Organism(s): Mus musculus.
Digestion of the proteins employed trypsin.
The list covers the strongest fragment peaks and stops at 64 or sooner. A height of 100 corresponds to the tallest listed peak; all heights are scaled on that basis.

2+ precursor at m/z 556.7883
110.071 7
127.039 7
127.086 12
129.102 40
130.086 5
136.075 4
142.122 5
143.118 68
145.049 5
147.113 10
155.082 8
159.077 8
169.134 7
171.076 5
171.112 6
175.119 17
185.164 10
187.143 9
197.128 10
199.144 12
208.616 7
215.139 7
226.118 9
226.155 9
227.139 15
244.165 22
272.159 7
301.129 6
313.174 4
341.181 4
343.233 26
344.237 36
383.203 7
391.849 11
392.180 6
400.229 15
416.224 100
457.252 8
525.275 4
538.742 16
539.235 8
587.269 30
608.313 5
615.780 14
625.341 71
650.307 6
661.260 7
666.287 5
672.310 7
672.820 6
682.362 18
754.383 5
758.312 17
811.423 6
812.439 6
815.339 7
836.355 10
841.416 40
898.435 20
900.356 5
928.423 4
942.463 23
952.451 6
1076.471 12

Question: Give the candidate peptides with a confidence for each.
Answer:
1. [Carbamidomethyl]-LTSEPQPQR: 0.85
2. none of these: 0.15

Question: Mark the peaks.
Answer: 175.119 y1; 400.229 y3; 625.341 y5; 313.174 y5 2+; 754.383 y6; 841.416 y7; 942.463 y8; 171.112 b1; 272.159 b2; 383.203 y3-NH3; 608.313 y5-NH3; 341.181 b3-H2O; 143.118 a1; 244.165 a2

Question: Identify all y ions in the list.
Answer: y1, y3, y5, y6, y7 and y8.

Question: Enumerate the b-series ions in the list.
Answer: b1 and b2.